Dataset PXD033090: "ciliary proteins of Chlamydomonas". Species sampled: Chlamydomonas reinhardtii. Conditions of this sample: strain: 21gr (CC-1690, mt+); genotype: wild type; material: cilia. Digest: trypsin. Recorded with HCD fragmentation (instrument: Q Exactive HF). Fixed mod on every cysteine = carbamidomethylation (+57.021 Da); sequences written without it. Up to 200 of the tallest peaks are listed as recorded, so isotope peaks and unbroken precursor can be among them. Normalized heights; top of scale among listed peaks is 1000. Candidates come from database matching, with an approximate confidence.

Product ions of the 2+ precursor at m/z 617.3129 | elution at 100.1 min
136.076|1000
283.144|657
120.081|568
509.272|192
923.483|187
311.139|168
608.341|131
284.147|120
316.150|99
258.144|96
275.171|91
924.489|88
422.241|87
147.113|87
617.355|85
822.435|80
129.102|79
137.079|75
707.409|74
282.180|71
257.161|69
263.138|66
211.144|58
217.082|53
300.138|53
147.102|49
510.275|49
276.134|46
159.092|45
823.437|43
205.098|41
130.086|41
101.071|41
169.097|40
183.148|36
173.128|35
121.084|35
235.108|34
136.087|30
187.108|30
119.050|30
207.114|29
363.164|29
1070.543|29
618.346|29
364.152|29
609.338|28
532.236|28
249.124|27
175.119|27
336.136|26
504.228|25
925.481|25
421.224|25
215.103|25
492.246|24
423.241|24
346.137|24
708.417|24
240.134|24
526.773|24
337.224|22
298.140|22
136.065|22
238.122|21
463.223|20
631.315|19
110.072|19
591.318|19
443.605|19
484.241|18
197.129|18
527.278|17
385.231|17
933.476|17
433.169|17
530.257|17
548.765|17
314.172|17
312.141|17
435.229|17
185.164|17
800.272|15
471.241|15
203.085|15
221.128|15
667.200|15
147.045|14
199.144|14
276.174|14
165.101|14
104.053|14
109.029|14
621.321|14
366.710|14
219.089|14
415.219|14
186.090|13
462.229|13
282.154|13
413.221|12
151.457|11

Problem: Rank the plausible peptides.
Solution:
1) YFTDVVSFQK: 0.99

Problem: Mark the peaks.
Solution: 101.07 -> Q immonium; 120.08 -> F immonium; 121.08 -> F immonium isotope; 129.10 -> y1-H2O; 130.09 -> y1-NH3; 136.08 -> Y immonium; 137.08 -> Y immonium isotope; 147.11 -> y1; 169.10 -> internal-VS-H2O; 187.11 -> internal-VS; 199.14 -> internal-VV; 207.11 -> internal-SF-CO; 215.10 -> internal-DV; 217.08 -> internal-TD; 221.13 -> internal-FT-CO; 235.11 -> internal-SF; 249.12 -> internal-FT; 257.16 -> y2-H2O; 258.14 -> y2-NH3; 275.17 -> y2; 276.13 -> internal-FQ; 276.17 -> y2 isotope; 283.14 -> a2; 284.15 -> a2 isotope; 298.14 -> internal-TDV-H2O; 311.14 -> b2; 312.14 -> b2 isotope; 314.17 -> internal-DVV; 316.15 -> internal-TDV; 346.14 -> internal-FTD-H2O; 363.16 -> internal-SFQ; 364.15 -> internal-FTD; 415.22 -> internal-TDVV; 422.24 -> y3; 423.24 -> y3 isotope; 492.25 -> y4-NH3; 509.27 -> y4; 510.28 -> y4 isotope; 526.77 -> y9-H2O^2+; 527.28 -> y9-H2O^2+ isotope; 591.32 -> y5-NH3; 608.34 -> y5; 707.41 -> y6; 708.42 -> y6 isotope; 822.44 -> y7; 823.44 -> y7 isotope; 923.48 -> y8; 924.49 -> y8 isotope; 1070.54 -> y9

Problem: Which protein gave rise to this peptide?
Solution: Dynein alpha chain, flagellar outer arm (ODA11, Q39610), residues 2399 to 2408 (shared; other genes: 1).